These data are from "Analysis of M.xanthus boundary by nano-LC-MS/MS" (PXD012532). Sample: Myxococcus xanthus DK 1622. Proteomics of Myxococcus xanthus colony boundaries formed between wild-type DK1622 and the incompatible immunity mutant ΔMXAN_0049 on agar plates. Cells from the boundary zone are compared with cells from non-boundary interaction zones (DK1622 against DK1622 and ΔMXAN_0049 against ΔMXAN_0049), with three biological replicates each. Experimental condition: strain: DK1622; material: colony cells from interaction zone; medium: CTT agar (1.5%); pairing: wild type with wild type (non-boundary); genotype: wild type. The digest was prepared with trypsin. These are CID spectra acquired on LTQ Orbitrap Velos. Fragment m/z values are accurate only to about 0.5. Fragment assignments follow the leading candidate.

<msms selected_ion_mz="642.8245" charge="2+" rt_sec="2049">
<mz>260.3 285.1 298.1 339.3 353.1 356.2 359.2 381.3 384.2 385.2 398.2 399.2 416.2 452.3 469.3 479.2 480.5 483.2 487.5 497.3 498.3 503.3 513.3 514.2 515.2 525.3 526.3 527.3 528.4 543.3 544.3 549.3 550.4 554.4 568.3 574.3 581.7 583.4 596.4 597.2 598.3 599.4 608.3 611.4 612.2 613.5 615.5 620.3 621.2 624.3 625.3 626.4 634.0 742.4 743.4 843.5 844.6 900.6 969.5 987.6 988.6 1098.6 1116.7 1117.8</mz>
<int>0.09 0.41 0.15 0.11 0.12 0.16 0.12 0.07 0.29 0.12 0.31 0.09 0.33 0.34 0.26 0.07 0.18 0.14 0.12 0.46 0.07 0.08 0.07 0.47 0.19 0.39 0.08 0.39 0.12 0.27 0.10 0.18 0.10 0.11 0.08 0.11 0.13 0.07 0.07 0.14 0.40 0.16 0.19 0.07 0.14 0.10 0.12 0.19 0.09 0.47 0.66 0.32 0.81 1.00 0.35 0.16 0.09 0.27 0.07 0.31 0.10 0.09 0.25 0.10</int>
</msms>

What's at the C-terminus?
K = lysine.

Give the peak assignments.
503.3  y4
574.3  y5 +A
742.4  y7 +PA
843.5  y8 +T
900.6  y9 +G
987.6  y10 +S
1116.7  y11 +E
298.1  b3 +PAE
385.2  b4 +S
543.3  b6 +GT
969.5  y10-H2O
1098.6  y11-H2O
525.3  b6-H2O
634.0  precursor-H2O^2+
526.3  b6-H2O isotope
544.3  b6 isotope
743.4  y7 isotope
844.6  y8 isotope
988.6  y10 isotope
1117.8  y11 isotope

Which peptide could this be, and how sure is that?
PAESGTPAAEQVK
Confidence: confident, 99%